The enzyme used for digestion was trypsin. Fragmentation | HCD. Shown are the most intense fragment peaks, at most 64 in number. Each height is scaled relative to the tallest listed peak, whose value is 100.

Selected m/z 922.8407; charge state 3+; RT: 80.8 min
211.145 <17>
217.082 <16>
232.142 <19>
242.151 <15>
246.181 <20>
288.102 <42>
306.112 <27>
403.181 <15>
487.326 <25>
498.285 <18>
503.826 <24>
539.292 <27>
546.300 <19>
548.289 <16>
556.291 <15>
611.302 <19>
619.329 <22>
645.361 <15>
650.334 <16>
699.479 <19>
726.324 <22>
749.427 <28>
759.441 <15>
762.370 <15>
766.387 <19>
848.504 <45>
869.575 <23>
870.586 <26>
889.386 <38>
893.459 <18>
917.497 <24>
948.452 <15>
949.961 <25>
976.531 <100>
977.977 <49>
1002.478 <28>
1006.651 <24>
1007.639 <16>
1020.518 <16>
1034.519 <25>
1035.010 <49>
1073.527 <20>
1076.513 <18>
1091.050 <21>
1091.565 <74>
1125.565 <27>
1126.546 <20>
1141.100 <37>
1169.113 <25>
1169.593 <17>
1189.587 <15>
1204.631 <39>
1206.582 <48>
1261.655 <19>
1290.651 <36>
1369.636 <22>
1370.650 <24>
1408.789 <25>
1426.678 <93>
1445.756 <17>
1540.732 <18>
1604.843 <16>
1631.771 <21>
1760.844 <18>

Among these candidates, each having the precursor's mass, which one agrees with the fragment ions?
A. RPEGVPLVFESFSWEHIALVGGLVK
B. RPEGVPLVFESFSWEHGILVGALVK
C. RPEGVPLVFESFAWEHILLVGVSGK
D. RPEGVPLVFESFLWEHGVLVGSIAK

It is B, RPEGVPLVFESFSWEHGILVGALVK. b and y ions matched: 12 for A, 18 for B, 5 for C and 5 for D.

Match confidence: confident, 99%
Assignments: b17²⁺ = 977.977 | b8 = 848.504 | b22²⁺ = 1204.631 | b7 = 749.427 | b5 = 539.292 | y13 = 1408.789 | b18²⁺ = 1034.519 | b21²⁺ = 1169.113 | y5 = 487.326 | y10²⁺ = 503.826 | y10 = 1006.651 | y9 = 869.575 | b6-NH3 = 619.329 | b19²⁺ = 1091.050 | y2 = 246.181 | y7 = 699.479 | b9²⁺ = 498.285 | b15 = 1760.844 | b13 = 1445.756 | internal GAL = 242.151